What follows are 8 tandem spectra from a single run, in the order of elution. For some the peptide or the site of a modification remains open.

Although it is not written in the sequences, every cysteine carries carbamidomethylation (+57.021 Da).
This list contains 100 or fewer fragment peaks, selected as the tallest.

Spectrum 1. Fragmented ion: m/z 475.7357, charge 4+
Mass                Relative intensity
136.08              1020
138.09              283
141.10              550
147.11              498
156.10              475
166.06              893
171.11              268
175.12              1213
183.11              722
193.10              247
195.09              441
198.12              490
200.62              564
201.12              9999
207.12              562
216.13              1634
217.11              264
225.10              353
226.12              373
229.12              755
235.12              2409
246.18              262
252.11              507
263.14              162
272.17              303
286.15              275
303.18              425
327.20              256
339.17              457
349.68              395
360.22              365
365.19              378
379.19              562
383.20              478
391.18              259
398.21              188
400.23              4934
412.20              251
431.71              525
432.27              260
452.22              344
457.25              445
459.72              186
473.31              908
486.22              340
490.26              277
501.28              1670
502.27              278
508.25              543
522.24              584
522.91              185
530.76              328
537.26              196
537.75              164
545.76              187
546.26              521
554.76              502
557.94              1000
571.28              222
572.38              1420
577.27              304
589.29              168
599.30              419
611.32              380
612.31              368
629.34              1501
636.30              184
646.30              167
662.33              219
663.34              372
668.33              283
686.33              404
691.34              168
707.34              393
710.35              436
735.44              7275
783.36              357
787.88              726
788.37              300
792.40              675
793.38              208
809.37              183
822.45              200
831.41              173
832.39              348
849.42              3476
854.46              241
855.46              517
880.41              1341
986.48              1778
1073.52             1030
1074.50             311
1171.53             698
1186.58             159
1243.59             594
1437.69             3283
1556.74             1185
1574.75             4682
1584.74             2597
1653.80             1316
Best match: DLPHGGHLSHGYQTPQR [near certain, 99%]
Molecular formula: C82H122N28O25 | Precursor error: +0.1 ppm | Backbone bonds with an ion: 14 of 16 | Peptide ends: one end was not made by the enzyme
Explained peaks:
mz,ion
175.12,y1
303.18,y2
400.23,y3
200.62,y3^2+
501.28,y4
629.34,y5
792.40,y6
849.42,y7
986.48,y8
1073.52,y9
537.26,y9^2+
1186.58,y10
662.33,y11^2+
1437.69,y13
1574.75,y14
787.88,y14^2+
557.94,y15^3+
229.12,b2
577.27,b6
554.76,b11^2+
636.30,b12^2+
286.15,y2-17
383.20,y3-17
611.32,y5-18
612.31,y5-17
831.41,y7-18
832.39,y7-17
710.35,y13-18^2+
1556.74,y14-18
1653.80,y15-18
545.76,b11-18^2+
201.12,a2
195.09,HG internal
198.12,PQ-28 internal
207.12,PH-28 internal
225.10,SH internal
226.12,PQ internal
235.12,PH internal
252.11,HGG internal
365.19,GGHL internal
486.22,PHGGH internal
599.30,PHGGHL internal
136.08,imm. Y

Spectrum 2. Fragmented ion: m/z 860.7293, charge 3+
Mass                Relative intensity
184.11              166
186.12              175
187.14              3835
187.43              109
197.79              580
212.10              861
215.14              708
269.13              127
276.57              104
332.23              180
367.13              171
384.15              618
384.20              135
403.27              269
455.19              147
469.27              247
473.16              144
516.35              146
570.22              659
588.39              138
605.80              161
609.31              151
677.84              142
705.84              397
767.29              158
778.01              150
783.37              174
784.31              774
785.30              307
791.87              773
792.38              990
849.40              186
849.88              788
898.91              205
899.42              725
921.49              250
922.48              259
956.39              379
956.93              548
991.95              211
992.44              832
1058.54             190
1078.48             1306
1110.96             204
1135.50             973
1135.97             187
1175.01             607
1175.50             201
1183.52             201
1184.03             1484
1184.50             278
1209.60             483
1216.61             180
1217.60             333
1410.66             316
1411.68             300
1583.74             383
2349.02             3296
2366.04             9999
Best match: TIPNGDADVDGN[Deamidated]GHGTHCSGTIAGKK [likely, 70%]
Explained peaks:
mz,ion
332.23,y3
403.27,y4
516.35,y5
921.49,y9
1058.54,y10
1216.61,y12
705.84,y14^2+
791.87,y16^2+
849.40,y17^2+
898.91,y18^2+
991.95,y20^2+
2366.04,y24
1183.52,y24^2+
215.14,b2
783.37,y16-17^2+
2349.02,y24-17
1175.01,y24-17^2+
187.14,a2
184.11,PN-28 internal
186.12,GK internal
212.10,PN internal
269.13,PNG internal
384.15,PNGD internal
455.19,PNGDA internal
570.22,PNGDAD internal

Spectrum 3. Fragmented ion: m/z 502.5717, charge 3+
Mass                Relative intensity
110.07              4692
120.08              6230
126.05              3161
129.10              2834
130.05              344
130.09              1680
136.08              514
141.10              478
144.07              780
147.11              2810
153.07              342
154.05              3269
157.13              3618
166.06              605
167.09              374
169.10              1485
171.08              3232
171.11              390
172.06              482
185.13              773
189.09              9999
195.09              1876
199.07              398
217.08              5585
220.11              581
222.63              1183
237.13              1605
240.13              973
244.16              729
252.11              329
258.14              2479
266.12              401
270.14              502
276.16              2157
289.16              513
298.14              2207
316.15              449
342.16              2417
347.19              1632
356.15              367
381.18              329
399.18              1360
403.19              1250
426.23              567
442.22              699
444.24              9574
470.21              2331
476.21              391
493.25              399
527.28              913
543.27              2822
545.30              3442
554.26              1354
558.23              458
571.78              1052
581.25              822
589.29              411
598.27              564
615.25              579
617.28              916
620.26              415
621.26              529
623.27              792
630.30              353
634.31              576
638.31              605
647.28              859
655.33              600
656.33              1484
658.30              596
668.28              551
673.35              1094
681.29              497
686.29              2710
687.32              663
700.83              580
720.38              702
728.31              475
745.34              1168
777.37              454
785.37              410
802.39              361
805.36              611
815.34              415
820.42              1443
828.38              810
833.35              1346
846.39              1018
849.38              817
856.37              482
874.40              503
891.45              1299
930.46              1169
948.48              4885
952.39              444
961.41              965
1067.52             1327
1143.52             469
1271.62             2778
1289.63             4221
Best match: SEFGHGAFQTPAEK [near certain, 99%]
Molecular formula: C67H96N18O22 | Precursor error: -0.9 ppm | Backbone bonds with an ion: 12 of 13 | Peptide ends: one end was not made by the enzyme
Explained peaks:
mz,ion
147.11,y1
276.16,y2
347.19,y3
444.24,y4
222.63,y4^2+
545.30,y5
673.35,y6
820.42,y7
891.45,y8
948.48,y9
543.27,y10^2+
571.78,y11^2+
1289.63,y12
217.08,b2
558.23,b5
615.25,b6
686.29,b7
833.35,b8
961.41,b9
129.10,y1-18
130.09,y1-17
258.14,y2-18
426.23,y4-18
527.28,y5-18
655.33,y6-18
656.33,y6-17
930.46,y9-18
1067.52,y10-18
1271.62,y12-18
700.83,y13-18^2+
199.07,b2-18
668.28,b7-18
815.34,b8-18
189.09,a2
658.30,a7
805.36,a8
141.10,PA-28 internal
167.09,GH-28 internal
169.10,PA internal
195.09,GH internal
252.11,GHG internal
266.12,HGA internal
270.14,TPA internal
298.14,PAE internal
342.16,FGH internal
110.07,imm. H
120.08,imm. F

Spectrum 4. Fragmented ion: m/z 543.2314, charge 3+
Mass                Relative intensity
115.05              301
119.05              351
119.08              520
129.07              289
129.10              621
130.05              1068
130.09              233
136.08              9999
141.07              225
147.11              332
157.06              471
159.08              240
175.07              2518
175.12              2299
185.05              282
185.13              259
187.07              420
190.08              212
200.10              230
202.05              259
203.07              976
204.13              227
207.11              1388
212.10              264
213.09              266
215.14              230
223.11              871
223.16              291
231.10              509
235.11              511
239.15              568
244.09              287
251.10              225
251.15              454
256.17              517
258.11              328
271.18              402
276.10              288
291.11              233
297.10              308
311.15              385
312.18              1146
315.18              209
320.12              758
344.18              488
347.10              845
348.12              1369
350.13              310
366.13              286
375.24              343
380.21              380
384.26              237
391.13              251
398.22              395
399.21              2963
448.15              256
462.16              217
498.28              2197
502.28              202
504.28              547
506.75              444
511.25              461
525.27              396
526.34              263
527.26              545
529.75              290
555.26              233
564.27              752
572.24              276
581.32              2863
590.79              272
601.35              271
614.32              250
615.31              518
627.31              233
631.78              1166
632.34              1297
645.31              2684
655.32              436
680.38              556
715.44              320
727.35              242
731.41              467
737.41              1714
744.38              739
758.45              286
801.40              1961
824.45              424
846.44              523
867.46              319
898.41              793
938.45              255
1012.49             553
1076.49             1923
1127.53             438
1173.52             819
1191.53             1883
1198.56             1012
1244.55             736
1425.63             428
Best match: DSYADGW[Dioxidation]GVM[Oxidation]VSHR [very likely, 85%]
Molecular formula: C68H98N20O25S | Precursor error: -0.6 ppm | Backbone bonds with an ion: 11 of 13
Explained peaks:
mz,ion
175.12,y1
312.18,y2
399.21,y3
498.28,y4
645.31,y5
744.38,y6
801.40,y7
1076.49,y9
1191.53,y10
631.78,y11^2+
1425.63,y12
203.07,b2
366.13,b3
581.32,y5-64
627.31,y5-18
680.38,y6-64
727.35,y6-17
737.41,y7-64
1012.49,y9-64
529.75,y9-18^2+
1127.53,y10-64
1173.52,y10-18
1198.56,y11-64
1244.55,y11-18
185.05,b2-18
348.12,b3-18
175.07,a2
159.08,AD-28 internal
187.07,AD internal
207.11,YA-28 internal
223.11,SY-28 internal
235.11,YA internal
244.09,ADG internal
251.10,SY internal
276.10,GW[Dioxidation] internal
350.13,YAD internal
391.13,DGW[Dioxidation] internal
448.15,DGW[Dioxidation]G internal
462.16,ADGW[Dioxidation] internal
136.08,imm. Y

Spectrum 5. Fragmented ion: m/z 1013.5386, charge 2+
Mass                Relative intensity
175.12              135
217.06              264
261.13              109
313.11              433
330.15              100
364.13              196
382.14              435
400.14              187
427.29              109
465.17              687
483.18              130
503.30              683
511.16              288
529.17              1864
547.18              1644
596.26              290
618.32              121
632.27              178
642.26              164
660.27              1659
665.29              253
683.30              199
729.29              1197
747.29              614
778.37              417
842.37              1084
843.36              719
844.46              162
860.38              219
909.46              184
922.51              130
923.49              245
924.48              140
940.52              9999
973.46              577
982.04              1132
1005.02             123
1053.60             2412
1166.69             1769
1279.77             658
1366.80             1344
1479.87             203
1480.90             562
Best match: GN[Ammonia-loss]GTSM[Oxidation]ISLIIPPKDQISR [likely, 70%]
Explained peaks:
mz,ion
175.12,y1
503.30,y4
618.32,y5
940.52,y8
1053.60,y9
1166.69,y10
1279.77,y11
1366.80,y12
1479.87,y13
313.11,b4
400.14,b5
547.18,b6
660.27,b7
747.29,b8
860.38,b9
973.46,b10
922.51,y8-18
923.49,y8-17
382.14,b5-18
483.18,b6-64
529.17,b6-18
596.26,b7-64
642.26,b7-18
683.30,b8-64
729.29,b8-18
842.37,b9-18
843.36,b9-17
909.46,b10-64
632.27,a7
1005.02,prec-17^2+
261.13,M[Oxidation]I internal
427.29,ISLI internal

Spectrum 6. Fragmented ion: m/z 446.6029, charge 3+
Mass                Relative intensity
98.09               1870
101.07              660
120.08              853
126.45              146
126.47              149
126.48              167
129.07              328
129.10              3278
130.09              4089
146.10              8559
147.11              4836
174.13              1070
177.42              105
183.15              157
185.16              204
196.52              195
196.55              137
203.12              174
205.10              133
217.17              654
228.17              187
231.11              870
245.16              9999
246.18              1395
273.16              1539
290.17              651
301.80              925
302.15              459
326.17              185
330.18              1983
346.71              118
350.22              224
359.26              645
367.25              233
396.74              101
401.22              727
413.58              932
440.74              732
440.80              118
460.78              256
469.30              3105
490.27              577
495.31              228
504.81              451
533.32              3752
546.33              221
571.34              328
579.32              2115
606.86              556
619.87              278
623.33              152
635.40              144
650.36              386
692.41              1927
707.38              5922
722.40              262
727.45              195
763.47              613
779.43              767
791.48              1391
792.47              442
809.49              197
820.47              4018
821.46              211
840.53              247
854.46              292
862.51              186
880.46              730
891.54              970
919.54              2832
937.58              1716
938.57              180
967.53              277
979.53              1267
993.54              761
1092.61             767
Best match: [Delta:H(2)C(2)]-VFGAPIRPDIVK [very likely, 85%]
Precursor error: +0.1 ppm | Backbone bonds with an ion: 10 of 11
Explained peaks:
mz,ion
147.11,y1
246.18,y2
359.26,y3
571.34,y5
727.45,y6
840.53,y7
937.58,y8
469.30,y8^2+
504.81,y9^2+
533.32,y10^2+
606.86,y11^2+
273.16,b2
330.18,b3
401.22,b4
979.53,b9
490.27,b9^2+
1092.61,b10
129.10,y1-18
130.09,y1-17
228.17,y2-18
460.78,y8-17^2+
98.09,a1
245.16,a2
101.07,GA-28 internal
129.07,GA internal
205.10,FG internal
326.17,PDI internal
367.25,PIR internal
579.32,PIRPD internal
692.41,PIRPDI internal
120.08,imm. F

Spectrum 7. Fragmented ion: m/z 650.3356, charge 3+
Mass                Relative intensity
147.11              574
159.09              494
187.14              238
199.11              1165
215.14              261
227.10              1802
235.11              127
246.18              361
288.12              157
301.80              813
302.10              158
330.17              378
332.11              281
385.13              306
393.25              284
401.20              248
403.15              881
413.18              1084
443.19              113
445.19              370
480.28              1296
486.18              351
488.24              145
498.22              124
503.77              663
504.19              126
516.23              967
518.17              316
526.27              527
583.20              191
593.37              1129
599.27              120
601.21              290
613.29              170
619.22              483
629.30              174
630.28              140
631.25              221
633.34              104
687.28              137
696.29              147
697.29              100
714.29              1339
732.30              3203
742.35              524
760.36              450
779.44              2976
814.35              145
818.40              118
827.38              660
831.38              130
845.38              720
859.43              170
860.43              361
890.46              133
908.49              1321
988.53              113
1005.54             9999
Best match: ITDDATDLVPEWLSFVK [near certain, 99%]
Molecular formula: C90H137N19O29 | Precursor error: +1.0 ppm | Backbone bonds with an ion: 13 of 16 | Peptide ends: one end was not made by the enzyme
Explained peaks:
mz,ion
147.11,y1
246.18,y2
393.25,y3
480.28,y4
593.37,y5
779.44,y6
908.49,y7
1005.54,y8
215.14,b2
330.17,b3
445.19,b4
516.23,b5
732.30,b7
498.22,b5-18
714.29,b7-18
827.38,b8-18
187.14,a2
488.24,a5
199.11,PE-28 internal
227.10,PE internal
235.11,SF internal
288.12,DAT internal
302.10,DDA internal
332.11,TDD internal
401.20,ATDL internal
403.15,TDDA internal
413.18,PEW internal
526.27,PEWL internal
159.09,imm. W

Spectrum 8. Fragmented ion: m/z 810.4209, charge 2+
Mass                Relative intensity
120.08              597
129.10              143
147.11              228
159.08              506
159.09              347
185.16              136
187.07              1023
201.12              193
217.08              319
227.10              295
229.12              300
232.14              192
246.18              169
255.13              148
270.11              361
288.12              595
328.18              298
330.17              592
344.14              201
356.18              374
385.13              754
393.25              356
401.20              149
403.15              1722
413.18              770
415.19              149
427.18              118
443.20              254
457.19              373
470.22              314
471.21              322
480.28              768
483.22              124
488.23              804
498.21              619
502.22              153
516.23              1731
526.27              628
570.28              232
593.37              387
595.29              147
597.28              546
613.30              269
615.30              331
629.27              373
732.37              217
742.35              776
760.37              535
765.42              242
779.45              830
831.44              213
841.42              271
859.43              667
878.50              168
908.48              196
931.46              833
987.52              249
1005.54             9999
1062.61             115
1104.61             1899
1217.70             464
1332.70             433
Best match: DATDLVPEWLSFVK [near certain, 99%]
Molecular formula: C76H114N16O23 | Precursor error: +1.8 ppm | Backbone bonds with an ion: 12 of 13 | Peptide ends: one end was not made by the enzyme
Explained peaks:
mz,ion
147.11,y1
246.18,y2
393.25,y3
480.28,y4
593.37,y5
779.45,y6
908.48,y7
1005.54,y8
1104.61,y9
1217.70,y10
187.07,b2
288.12,b3
403.15,b4
516.23,b5
615.30,b6
129.10,y1-18
987.52,y8-18
270.11,b3-18
385.13,b4-18
597.28,b6-18
159.08,a2
488.23,a5
201.12,LS internal
217.08,TD internal
227.10,PE internal
229.12,DL internal
330.17,TDL internal
401.20,ATDL internal
413.18,PEW internal
526.27,PEWL internal
613.30,PEWLS internal
760.37,PEWLSF internal
120.08,imm. F
159.09,imm. W

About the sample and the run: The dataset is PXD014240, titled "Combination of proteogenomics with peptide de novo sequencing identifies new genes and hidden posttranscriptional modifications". Sample origin: Sordaria macrospora. Sample details: strain: R19027 (wild type); genotype: wild type; genome: PRJNA391581; material: mycelium; time: 7 days; medium: BMM liquid medium; method: trypsin digestion, pH 8. Protein cleavage by trypsin.